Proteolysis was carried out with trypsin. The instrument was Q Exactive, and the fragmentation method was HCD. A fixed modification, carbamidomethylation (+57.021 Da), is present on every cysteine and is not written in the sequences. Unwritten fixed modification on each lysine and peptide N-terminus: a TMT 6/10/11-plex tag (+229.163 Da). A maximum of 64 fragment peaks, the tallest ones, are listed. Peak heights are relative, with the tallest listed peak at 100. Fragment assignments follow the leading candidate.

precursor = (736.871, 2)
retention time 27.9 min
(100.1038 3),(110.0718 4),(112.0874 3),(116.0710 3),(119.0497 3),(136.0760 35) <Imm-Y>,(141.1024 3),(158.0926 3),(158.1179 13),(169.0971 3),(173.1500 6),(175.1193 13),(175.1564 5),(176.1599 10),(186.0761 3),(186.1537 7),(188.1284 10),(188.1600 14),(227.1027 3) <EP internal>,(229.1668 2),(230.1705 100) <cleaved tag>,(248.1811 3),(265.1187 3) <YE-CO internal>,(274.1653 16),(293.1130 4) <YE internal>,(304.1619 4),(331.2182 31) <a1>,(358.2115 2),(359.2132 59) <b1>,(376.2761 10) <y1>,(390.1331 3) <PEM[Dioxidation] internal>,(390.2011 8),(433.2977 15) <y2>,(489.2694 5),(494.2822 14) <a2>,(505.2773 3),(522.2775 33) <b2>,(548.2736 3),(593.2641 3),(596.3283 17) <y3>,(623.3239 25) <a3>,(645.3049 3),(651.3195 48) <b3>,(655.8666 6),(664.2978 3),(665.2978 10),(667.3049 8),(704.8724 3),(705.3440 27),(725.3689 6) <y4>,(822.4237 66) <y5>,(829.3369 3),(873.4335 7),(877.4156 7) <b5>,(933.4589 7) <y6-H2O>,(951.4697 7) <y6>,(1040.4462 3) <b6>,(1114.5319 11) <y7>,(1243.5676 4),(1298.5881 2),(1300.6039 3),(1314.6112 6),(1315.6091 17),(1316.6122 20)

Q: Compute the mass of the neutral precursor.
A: 1471.727 Da, where the mass equals 2 times (m/z − 1.00728).

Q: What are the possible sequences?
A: EYEPEM[Dioxidation]GK
Certainty: 90%

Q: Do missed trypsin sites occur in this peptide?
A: No.